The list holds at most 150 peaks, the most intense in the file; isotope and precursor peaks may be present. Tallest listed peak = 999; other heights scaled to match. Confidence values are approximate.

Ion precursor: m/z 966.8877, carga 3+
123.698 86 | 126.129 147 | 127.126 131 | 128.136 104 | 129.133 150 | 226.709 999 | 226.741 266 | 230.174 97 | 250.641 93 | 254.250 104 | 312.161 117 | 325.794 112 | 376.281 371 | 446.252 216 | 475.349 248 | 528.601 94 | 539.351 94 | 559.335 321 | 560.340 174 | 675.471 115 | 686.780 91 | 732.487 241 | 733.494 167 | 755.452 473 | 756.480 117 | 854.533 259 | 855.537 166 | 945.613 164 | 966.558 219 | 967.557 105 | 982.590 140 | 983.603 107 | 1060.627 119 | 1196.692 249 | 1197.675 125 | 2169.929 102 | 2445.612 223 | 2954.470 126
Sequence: [+229.1629]-SEIPVVQVDPVFEGLDGGVGSLVK[+229.1629]
Confidence: secure, 99%
Mods: a TMT 6/10/11-plex tag on the N-terminus and a TMT 6/10/11-plex tag on K24 | Molecular formula: C126[13C]8H218N28[15N]2O40 | Calculated mass: 2897.6156 Da | Error: +8.9 ppm | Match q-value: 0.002 | Neutral mass: 2897.641 Da | Order not fixed by the main ion series: S1-E2, P4-V5, V8-D9, P10-L15, G17-V19, S21-L22
Fragment matches: reporter (126.129) | reporter (127.126) | reporter (128.136) | reporter (129.133) | intact tag (230.174) | int. VDP (312.161) | y1 (376.281) | b2 (446.252) | y2 (475.349) | b3 (559.335) | b3 isotope (560.340) | y4 (675.471) | y5 (732.487) | y5 isotope (733.494) | b5 (755.452) | b6 (854.533) | b6 isotope (855.537) | y8 (945.613) | b7 (982.590) | b7 isotope (983.603) | y9 (1060.627) | b9 (1196.692)

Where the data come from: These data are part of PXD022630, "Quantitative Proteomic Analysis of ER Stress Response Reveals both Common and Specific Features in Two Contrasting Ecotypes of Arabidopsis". Taxon: Arabidopsis thaliana. Digestion: trypsin. Spectra were recorded on Q Exactive using HCD fragmentation.